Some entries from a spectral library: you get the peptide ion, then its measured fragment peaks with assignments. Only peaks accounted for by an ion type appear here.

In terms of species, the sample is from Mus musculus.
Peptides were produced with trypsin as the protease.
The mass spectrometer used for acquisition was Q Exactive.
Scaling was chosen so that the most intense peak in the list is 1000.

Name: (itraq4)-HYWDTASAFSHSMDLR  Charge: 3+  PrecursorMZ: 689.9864
(110.071, 388) immonium H
(120.081, 244) immonium F
(136.076, 167) immonium Y
(145.109, 325) whole tag
(158.092, 66) y1-NH3
(159.092, 159) immonium W
(175.119, 379) y1
(225.098, 134) int. SH
(271.176, 62) y2-NH3
(282.168, 88) b1
(288.203, 1000) y2
(373.671, 69) b4 2+
(415.190, 105) b5-H2O 2+
(424.197, 86) b5 2+
(445.230, 95) b2
(471.165, 53) int. HSMD
(494.224, 61) b7-H2O 2+
(621.300, 232) y5
(746.338, 175) b4
(758.361, 119) y6
(829.372, 97) b5-H2O
(845.393, 220) y7
(987.443, 91) b7-H2O
(992.461, 141) y8
(1058.485, 49) b8-H2O
(1063.499, 67) y9
(1150.534, 93) y10
Confidence: 0.99

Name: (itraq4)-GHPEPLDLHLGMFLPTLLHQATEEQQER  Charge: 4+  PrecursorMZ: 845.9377
(110.071, 1000) immonium H
(120.081, 368) immonium F
(145.108, 194) whole tag
(175.119, 496) y1
(199.108, 107) int. PT
(211.144, 148) int. PL
(223.155, 147) int. LH-CO
(227.103, 92) int. PE
(251.150, 237) int. LH
(311.196, 145) a2
(312.192, 118) int. LPT
(326.171, 230) int. PLD
(336.138, 97) int. GMF
(339.189, 327) b2
(445.729, 128) b7 2+
(565.286, 297) b4
(570.801, 182) b9 2+
(655.855, 250) b11 2+
(689.323, 106) y5
(721.374, 108) b12 2+
(794.910, 101) b13 2+
(851.450, 103) b14 2+
(890.448, 435) b7
(919.414, 176) y7
(990.443, 346) y8
(1003.529, 222) b8
(1101.485, 100) y9-NH3
(1102.485, 106) y9-NH3 iso1
(1118.502, 311) y9
(1255.561, 256) y10
(1368.650, 105) y11
(1679.837, 114) y14
(1680.849, 132) y14 iso1
Confidence: 0.99

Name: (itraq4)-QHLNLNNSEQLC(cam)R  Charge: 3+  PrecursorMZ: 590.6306
(110.071, 242) immonium H
(133.043, 67) immonium C(cam)
(145.108, 491) whole tag
(158.092, 88) y1-NH3
(175.119, 418) y1
(200.139, 92) int. LN-CO
(205.617, 90) b2 2+
(228.134, 136) int. LN
(262.159, 166) b3 2+
(273.167, 241) b1
(318.123, 236) y2-NH3
(319.180, 1000) b4 2+
(335.149, 254) y2
(375.722, 144) b5 2+
(382.232, 91) a2
(410.227, 869) b2
(424.230, 74) b6-NH3 2+
(431.207, 78) y3-NH3
(432.744, 71) b6 2+
(448.233, 284) y3
(523.311, 228) b3
(558.281, 94) y4-H2O
(559.265, 178) y4-NH3
(576.292, 470) y4
(637.354, 431) b4
(687.324, 123) y5-H2O
(705.335, 321) y5
(750.438, 80) b5
(792.367, 364) y6
(889.383, 122) y7-NH3
(906.410, 260) y7
(1003.426, 128) y8-NH3
(1020.452, 182) y8
Confidence: 0.99

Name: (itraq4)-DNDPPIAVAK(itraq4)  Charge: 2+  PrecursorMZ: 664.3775
(145.108, 103) whole tag
(183.149, 36) int. PI-CO
(211.144, 19) int. PI
(260.136, 139) b1
(274.188, 14) y1-NH3
(282.181, 55) int. PIA
(291.214, 555) y1
(308.197, 60) int. PPI
(346.183, 37) a2
(362.252, 302) y2
(371.751, 22) y6 2+
(374.179, 137) b2
(379.234, 167) int. PPIA
(381.249, 21) int. PIAV
(420.280, 30) y7 2+
(461.321, 150) y3
(471.197, 34) b3-H2O
(472.179, 42) b3-NH3
(478.302, 110) int. PPIAV
(489.206, 1000) b3
(532.358, 198) y4
(549.343, 49) int. PPIAVA
(586.258, 46) b4
(645.443, 44) y5
(683.311, 14) b5
(742.495, 184) y6
(839.547, 506) y7
(867.436, 29) b7
Confidence: 0.99